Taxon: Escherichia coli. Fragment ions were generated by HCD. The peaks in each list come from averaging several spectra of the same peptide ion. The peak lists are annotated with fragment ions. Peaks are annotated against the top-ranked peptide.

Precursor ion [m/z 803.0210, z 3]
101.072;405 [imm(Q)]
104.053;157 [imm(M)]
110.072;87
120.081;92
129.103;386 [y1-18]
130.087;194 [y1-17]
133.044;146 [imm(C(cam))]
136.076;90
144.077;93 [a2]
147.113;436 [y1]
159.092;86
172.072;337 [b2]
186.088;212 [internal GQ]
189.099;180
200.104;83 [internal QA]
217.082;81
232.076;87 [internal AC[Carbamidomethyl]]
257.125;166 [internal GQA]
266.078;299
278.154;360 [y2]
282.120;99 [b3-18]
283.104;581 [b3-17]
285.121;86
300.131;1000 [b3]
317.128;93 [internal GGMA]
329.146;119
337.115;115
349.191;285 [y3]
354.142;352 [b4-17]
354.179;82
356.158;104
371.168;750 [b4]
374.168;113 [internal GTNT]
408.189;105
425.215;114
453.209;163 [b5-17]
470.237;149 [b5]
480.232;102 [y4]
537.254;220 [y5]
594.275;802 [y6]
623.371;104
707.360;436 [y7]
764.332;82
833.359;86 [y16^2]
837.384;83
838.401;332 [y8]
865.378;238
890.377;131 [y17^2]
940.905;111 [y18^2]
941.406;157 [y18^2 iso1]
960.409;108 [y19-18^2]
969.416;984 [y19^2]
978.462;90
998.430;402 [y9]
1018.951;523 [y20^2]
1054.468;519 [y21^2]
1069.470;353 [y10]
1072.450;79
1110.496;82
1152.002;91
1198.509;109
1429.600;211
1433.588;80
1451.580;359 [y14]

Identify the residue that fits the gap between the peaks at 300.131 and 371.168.
Gap: 71.037 | Match: alanine (A) | Residue mass: 71.037

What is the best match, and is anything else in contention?
NGQAVGTNTIGSSEAC[Carbamidomethyl]MLGGMAMK and a sodium ion in place of a proton (+21.982 Da), position not fixed by the fragments
Confidence: secure
Other possibilities: none

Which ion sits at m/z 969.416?
The ion y19^2 accounts for m/z 969.416: the last 19 residues (GTNTIGSSEACMLGGMAMK), charge 2+.

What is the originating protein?
Glutamate decarboxylase alpha (gadA, P69908), residues 115 to 138 (not unique: other genes encoding it, 1).